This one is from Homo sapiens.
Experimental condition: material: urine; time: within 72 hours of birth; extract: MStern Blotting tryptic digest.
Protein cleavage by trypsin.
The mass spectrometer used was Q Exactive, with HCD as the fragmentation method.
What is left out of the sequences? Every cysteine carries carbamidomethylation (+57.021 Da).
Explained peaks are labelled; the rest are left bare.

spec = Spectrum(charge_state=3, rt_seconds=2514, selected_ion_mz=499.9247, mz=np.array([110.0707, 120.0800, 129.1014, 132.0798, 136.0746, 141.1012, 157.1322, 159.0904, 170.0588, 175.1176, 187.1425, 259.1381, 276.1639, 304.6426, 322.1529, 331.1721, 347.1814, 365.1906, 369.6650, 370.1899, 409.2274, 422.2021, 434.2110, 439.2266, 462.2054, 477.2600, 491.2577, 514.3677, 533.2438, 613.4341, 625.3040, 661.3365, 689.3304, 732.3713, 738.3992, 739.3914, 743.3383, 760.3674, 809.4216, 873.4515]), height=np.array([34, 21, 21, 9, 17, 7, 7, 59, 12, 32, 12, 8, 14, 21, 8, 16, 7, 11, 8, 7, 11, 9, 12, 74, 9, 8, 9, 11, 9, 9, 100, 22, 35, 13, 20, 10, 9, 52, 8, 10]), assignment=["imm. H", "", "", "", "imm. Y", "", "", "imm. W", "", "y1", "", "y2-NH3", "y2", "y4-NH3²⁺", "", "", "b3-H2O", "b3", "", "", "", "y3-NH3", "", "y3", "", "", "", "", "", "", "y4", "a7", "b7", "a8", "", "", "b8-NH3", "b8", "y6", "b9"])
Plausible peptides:
1. NLHGD[Dehydrated]GIALWYTR (confidence 0.80)
Neutral mass: 1496.752 Da